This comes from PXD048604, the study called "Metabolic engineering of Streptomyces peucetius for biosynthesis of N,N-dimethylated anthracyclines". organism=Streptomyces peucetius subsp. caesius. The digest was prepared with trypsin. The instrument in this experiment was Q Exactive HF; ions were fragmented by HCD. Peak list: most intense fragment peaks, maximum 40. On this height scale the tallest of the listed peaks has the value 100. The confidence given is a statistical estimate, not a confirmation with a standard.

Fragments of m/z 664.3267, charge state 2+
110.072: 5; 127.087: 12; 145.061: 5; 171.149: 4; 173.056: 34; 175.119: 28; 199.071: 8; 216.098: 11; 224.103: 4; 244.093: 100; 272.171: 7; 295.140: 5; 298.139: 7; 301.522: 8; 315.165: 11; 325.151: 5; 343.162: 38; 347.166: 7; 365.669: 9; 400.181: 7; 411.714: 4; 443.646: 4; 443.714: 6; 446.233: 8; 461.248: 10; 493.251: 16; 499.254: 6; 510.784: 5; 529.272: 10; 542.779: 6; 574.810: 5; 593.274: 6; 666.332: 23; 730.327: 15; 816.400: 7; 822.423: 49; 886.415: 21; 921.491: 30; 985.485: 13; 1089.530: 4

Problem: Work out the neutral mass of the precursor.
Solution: By the relation M = (m/z − 1.00728) × 2, M is 1326.639 Da.

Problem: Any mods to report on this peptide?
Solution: Yes. Mods: oxidation on M9.

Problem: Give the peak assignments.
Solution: 110.072 imm. H, 145.061 a2, 173.056 b2, 175.119 y1, 216.098 a3, 244.093 b3, 315.165 a4, 325.151 b4-H2O, 343.162 b4, 347.166 y3, 365.669 y6²⁺, 411.714 y8-CH4SO²⁺, 443.714 y8²⁺, 446.233 y4, 461.248 y9-CH4SO²⁺, 493.251 y9²⁺, 499.254 b6, 510.784 y10-CH4SO²⁺, 529.272 y5-CH4SO, 542.779 y10²⁺, 593.274 y5, 666.332 y6-CH4SO, 730.327 y6, 822.423 y8-CH4SO, 886.415 y8, 921.491 y9-CH4SO, 985.485 y9, 1089.530 b12-CH4SO

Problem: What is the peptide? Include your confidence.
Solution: DGAVVGVHM(+15.99)VGDR (secure, 99%)

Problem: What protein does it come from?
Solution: Dihydrolipoyl dehydrogenase (lpdA, A0ABY6I409), residues 399 to 411.

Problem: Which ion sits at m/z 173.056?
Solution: m/z 173.056 is b2: the first 2 residues (DG), charge 1+.

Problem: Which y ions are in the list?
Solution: y1, y3, y4, y5, y6, y8, y9 and y10.